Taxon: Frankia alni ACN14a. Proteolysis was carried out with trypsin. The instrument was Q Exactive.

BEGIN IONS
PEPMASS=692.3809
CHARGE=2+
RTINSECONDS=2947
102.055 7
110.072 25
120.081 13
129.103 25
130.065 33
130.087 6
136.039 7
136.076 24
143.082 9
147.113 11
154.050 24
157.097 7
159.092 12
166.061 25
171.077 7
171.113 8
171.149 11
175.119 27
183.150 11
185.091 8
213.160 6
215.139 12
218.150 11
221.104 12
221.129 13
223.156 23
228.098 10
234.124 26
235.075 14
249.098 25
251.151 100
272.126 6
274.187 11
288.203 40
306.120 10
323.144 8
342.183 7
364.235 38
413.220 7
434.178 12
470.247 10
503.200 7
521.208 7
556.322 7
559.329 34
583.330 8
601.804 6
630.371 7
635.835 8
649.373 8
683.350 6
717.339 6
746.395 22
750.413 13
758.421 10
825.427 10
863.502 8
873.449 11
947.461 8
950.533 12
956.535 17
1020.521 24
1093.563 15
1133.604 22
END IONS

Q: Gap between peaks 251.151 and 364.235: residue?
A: gap=113.084; residue=leucine or isoleucine (L/I); residue mass=113.084

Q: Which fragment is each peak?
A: 110.072 = Imm-H; 120.081 = Imm-F; 129.103 = y1-18; 130.087 = y1-17; 147.113 = y1; 218.150 = y2; 223.156 = a2; 251.151 = b2; 342.183 = b6^2; 364.235 = b3; 413.220 = b8^2; 559.329 = y5; 630.371 = y6; 635.835 = y12^2; 683.350 = b6; 758.421 = y8; 825.427 = b8; 873.449 = y9; 1020.521 = y10; 1133.604 = y11

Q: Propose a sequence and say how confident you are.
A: LHLFDGAAPMLAK
Assignment confidence: 0.90

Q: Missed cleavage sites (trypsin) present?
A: None.